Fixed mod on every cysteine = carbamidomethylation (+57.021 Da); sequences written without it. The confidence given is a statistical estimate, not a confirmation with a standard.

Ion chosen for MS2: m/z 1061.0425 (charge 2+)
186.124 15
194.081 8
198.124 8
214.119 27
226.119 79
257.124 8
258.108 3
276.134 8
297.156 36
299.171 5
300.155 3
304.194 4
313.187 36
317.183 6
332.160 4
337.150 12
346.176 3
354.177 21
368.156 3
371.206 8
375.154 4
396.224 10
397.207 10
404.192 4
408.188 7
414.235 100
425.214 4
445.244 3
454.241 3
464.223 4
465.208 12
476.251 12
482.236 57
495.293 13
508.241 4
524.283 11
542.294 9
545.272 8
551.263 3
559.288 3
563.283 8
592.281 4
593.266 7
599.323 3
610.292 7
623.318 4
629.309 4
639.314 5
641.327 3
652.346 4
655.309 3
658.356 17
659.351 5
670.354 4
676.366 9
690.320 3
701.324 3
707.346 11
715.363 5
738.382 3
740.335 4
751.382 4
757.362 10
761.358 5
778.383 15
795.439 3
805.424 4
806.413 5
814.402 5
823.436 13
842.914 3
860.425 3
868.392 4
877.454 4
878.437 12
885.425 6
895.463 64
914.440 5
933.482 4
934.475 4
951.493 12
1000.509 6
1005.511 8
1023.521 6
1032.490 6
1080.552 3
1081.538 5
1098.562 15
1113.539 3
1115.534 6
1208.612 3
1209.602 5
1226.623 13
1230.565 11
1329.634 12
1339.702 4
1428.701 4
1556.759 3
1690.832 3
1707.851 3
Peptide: NVVYSLFQFQPQQQPQAV
Confidence in the match: high
Calculated monoisotopic mass: 2120.0691 Da | Precursor error: +0.6 ppm | Intensity explained: 70% | Bonds covered: 13 of 17 | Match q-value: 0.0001 | Protein match: Protein translocase subunit SecA (secA, Q55709) | Species: Synechocystis sp.
Fragment ions:
mz,ion
186.124,a2
198.124,QP-CO internal
214.119,b2
226.119,QP internal
257.124,QQ internal
276.134,FQ internal
297.156,PQA internal
299.171,y3-H2O
300.155,y3-NH3
313.187,b3
317.183,y3
354.177,QPQ internal
396.224,y4-H2O
397.207,y4-NH3
404.192,QFQ internal
414.235,y4
425.214,QPQA internal
476.251,b4
482.236,QPQQ internal
542.294,y5
545.272,b5-H2O
551.263,FQFQ internal
563.283,b5
658.356,b6-H2O
670.354,y6
676.366,b6
707.346,PQQQPQ internal
795.439,a7
805.424,b7-H2O
806.413,b7-NH3
823.436,b7
878.437,y8-NH3
895.463,y8
933.482,b8-H2O
934.475,b8-NH3
951.493,b8
1023.521,y9
1080.552,b9-H2O
1081.538,b9-NH3
1098.562,b9
1208.612,b10-H2O
1209.602,b10-NH3
1226.623,b10
1428.701,y12-NH3
1690.832,b14-NH3
1707.851,b14

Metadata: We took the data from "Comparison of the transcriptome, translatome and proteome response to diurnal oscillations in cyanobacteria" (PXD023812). Species of origin: Synechocystis sp. PCC 6803 substr. GT-I. The sample: strain: PCC 6803 substrain GT-I; material: cells; medium: BG-11; setting: turbidostat photobioreactor, artificial day-night light regime, 7% CO2. Digestion was done with trypsin. MS/MS on Q Exactive HF, fragmentation by HCD.